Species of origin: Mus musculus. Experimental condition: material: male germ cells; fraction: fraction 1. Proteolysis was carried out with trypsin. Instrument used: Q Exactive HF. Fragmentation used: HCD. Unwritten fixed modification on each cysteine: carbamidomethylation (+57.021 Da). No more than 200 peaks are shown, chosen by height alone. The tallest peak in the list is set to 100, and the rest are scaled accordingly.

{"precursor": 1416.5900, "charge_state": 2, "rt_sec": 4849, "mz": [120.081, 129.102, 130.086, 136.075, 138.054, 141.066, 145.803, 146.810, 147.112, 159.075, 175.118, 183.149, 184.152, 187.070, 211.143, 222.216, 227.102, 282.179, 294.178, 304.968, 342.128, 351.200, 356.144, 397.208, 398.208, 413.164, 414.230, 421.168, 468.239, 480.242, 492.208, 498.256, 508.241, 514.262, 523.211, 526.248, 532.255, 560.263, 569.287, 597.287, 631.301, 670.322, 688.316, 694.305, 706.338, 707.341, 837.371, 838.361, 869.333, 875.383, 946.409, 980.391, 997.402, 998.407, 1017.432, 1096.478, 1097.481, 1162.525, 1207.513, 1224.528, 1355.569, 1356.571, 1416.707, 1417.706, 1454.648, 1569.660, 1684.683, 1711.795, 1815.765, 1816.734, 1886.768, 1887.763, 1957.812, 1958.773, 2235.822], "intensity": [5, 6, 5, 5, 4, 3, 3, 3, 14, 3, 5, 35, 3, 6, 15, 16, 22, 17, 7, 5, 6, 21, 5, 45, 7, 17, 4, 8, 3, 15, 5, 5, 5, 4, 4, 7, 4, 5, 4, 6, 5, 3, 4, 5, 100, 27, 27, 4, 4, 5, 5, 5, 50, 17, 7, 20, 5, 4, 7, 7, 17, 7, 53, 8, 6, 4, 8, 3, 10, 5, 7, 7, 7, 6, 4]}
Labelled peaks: 147.112 y1 +K, 294.178 y2 +F, 351.200 y3 +G, 480.242 y4 +E, 706.338 y6 +PE, 837.371 y7 +M, 997.402 y8 +C, 1096.478 y9 +V, 1224.528 y10 +Q, 1355.569 y11 +M, 1454.648 y12 +V, 1569.660 y13 +D, 1684.683 y14 +D, 1815.765 y15 +M, 1886.768 y16 +A, 1957.812 y17 +A, 187.070 b2 +AD, 413.164 b4 +EP, 526.248 b5 +I, 597.287 b6 +A, 875.383 b8 +DY, 946.409 b9 +A, 1017.432 b10 +A, 129.102 y1-H2O, 130.086 y1-NH3, 688.316 y6-H2O, 980.391 y8-NH3, 1207.513 y10-NH3, 508.241 b5-H2O, 694.305 b7-H2O, 159.075 a2, 498.256 a5, 569.287 a6, 183.149 internal-PI-CO, 211.143 internal-PI, 227.102 internal-EP, 282.179 internal-PIA, 342.128 internal-DEP, 356.144 internal-PEE, 397.208 internal-PIAD, 421.168 internal-ADYA, 631.301 internal-PIADYA, 120.081 F immonium, 136.075 Y immonium, 184.152 internal-PI-CO isotope, 398.208 internal-PIAD isotope, 707.341 y6 isotope, 998.407 y8 isotope, 1097.481 y9 isotope, 1356.571 y11 isotope, 1887.763 y16 isotope
Candidate peptides: {"ADEPIADYAAMDDVMQVCMPEEGFK": "high"}
Modified residues: only the fixed ones
Mass error: -5.1 ppm
Explained intensity: 80%
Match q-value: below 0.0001
Organism: Mus musculus
Residues the ladder does not order: A1-D2, E3-P4, D7-Y8, P20-E21